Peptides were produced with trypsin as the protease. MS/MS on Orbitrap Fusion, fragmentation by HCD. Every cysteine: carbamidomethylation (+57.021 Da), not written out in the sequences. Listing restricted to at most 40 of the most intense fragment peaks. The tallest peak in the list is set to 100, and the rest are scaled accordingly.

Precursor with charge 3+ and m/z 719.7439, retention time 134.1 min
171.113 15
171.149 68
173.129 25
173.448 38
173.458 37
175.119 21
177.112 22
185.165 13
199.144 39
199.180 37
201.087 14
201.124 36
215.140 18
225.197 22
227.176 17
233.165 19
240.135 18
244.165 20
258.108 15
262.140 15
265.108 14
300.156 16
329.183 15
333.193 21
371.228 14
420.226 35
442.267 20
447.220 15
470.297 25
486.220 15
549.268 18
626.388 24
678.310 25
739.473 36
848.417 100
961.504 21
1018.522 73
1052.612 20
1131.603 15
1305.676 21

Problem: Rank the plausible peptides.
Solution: VVVTGLGLISSLGIGLEESWK (confidence 99%)

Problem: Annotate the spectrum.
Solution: int. GL = 171.113 | a2 = 171.149 | int. VT-CO = 173.129 | b2 = 199.144 | int. LI-CO = 199.180 | int. VT = 201.124 | int. LI = 227.176 | int. GLE = 300.156 | int. TGLG = 329.183 | y2 = 333.193 | int. VTGL = 371.228 | y3 = 420.226 | y4 = 549.268 | b7 = 626.388 | y5 = 678.310 | b8 = 739.473 | y7 = 848.417 | y8 = 961.504 | y9 = 1018.522 | y10 = 1131.603 | y12 = 1305.676

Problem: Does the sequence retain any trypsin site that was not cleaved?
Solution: No missed sites.